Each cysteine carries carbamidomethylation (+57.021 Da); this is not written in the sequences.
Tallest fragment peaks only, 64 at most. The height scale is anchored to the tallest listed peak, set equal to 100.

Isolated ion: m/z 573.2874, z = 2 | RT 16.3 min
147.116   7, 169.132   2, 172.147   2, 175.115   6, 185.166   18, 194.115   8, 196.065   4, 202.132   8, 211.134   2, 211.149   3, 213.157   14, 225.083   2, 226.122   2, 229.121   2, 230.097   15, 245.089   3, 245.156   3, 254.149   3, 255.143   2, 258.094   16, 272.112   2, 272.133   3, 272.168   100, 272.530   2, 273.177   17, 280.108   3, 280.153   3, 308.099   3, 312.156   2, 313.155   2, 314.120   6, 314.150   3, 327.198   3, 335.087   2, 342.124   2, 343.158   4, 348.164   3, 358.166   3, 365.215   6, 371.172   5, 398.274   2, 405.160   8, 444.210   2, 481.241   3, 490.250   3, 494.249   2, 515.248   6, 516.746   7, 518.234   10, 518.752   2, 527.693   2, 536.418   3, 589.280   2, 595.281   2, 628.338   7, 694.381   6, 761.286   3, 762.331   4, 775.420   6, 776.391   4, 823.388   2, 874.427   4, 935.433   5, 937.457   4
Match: IPCFLAGDPR - 99%
Mods: only the fixed ones
Chemical formula: C51H80N14O14S
Theoretical neutral mass: 1144.5699 Da
Precursor mass error: -8.4 ppm
Backbone bonds with an ion: 8 of 9
Residues whose order the peaks leave open: G7-D8
Interpreted peaks: {"y1": 175.115, "y2-NH3": 255.143, "y2": 272.168, "b3": 371.172, "y4": 444.210, "y5": 515.248, "y9(2+)": 516.746, "b4": 518.234, "internal PCFLA": 589.280, "y6": 628.338, "y7": 775.420, "b8": 874.427, "y8": 935.433}

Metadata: The protease here was trypsin.